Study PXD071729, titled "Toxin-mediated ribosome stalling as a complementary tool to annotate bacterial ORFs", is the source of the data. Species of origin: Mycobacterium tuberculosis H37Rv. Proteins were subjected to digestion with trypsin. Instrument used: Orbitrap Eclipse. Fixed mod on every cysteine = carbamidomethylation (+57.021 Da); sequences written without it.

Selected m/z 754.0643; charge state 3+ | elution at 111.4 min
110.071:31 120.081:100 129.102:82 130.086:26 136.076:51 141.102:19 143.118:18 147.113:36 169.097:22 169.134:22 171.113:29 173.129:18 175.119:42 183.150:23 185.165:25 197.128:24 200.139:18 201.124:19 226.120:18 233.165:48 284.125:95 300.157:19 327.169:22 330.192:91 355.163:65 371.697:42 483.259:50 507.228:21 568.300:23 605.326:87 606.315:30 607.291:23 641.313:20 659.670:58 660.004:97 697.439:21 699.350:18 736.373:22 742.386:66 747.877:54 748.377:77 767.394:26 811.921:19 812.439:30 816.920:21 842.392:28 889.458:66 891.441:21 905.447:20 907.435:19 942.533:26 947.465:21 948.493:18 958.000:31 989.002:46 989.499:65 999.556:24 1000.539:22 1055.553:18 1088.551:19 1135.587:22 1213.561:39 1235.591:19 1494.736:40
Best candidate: LGLPADAKPFDFVFHGGSGSLK
Match probability: 90%
Modified residues: none
Chemical formula: C106H158N26O29
Mass error: +1.0 ppm
Intensity explained: 57%
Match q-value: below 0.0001
Measured neutral mass: 2259.171 Da
Order taken from the database: L1-G2, P4-A7, F10-D11, F12-V13, G16-L21
Identified fragments: 147.113: y1 | 605.326: y7 | 742.386: y8 | 371.697: y8^2+ | 889.458: y9 | 1135.587: y11 | 568.300: y11^2+ | 699.350: y13^2+ | 1494.736: y14 | 747.877: y14^2+ | 811.921: y15^2+ | 989.002: y19^2+ | 659.670: y19^3+ | 171.113: b2 | 129.102: y1-H2O | 130.086: y1-NH3 | 143.118: a2 | 284.125: int. PAD | 355.163: int. PADA | 483.259: int. PADAK | 507.228: int. PFDF | 110.071: imm(H) | 120.081: imm(F) | 660.004: y19^3+ isotope | 748.377: y14^2+ isotope | 989.499: y19^2+ isotope